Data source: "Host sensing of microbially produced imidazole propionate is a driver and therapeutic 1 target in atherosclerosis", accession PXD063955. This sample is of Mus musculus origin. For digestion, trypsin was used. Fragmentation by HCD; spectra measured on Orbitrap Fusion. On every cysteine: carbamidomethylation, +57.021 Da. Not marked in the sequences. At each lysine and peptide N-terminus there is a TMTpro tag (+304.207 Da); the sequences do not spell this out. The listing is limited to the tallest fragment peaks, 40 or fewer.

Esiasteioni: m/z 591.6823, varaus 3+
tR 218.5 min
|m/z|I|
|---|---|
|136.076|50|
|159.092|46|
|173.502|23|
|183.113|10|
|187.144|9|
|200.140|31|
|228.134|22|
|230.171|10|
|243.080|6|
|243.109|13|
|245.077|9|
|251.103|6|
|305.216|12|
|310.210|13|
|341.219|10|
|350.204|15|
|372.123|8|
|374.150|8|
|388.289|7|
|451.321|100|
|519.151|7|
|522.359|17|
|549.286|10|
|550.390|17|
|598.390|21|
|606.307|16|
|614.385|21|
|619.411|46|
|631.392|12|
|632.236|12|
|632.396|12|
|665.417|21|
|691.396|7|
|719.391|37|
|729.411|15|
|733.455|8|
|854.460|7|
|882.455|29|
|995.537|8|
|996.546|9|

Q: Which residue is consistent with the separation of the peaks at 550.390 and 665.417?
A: It works out to 115.027, which fits aspartate (D) (residue mass 115.027).

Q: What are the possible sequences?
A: {"EN[Deamidated]GIYLIDVK": 0.98}

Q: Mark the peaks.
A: imm. Y 136.076 | whole tag 305.216 | y1 451.321 | b2 549.286 | y2 550.390 | b3 606.307 | y3 665.417 | a4 691.396 | b4 719.391 | a5 854.460 | b5 882.455 | b6 995.537 | b6 isotope 996.546

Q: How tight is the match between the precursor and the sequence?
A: Theoretical m/z = 591.6812, thus error = +1.9 ppm.